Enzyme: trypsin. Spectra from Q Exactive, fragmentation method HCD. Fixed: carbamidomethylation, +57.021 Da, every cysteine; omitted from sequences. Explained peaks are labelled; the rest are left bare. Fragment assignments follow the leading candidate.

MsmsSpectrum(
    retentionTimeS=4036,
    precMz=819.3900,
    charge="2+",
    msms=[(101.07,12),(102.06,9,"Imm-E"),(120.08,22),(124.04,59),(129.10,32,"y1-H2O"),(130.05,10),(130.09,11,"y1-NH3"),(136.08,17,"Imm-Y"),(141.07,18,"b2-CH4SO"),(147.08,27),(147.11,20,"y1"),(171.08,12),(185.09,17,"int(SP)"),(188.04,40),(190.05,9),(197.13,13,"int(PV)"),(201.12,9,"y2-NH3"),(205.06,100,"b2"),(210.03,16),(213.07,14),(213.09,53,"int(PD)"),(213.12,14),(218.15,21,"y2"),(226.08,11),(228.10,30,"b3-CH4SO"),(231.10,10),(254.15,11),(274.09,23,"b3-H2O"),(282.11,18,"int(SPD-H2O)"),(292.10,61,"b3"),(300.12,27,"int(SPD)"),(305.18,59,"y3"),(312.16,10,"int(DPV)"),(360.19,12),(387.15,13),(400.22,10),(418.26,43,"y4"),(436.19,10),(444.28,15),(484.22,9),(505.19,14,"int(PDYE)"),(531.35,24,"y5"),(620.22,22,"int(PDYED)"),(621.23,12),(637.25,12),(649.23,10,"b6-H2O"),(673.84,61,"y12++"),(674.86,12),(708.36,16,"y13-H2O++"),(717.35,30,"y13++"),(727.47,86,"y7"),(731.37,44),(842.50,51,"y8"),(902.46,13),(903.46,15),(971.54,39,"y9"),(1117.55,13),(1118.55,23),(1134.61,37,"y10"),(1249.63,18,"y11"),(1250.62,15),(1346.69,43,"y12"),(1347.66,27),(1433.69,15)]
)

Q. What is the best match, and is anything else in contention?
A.
#1 GM(+15.99)SPDYEDPVILSAK (very high)

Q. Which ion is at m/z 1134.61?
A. The annotation at m/z 1134.61 is y10, which stands for the last 10 residues (YEDPVILSAK), charge 1+.

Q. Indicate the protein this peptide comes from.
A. OBG-type G domain-containing protein (AXG93_3271s1090, A0A176VQN8), residues 301 to 315; the same sequence is also encoded elsewhere (other genes: 1).

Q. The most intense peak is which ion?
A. mz=205.06; ion=b2; description=the first 2 residues (GM), charge 1+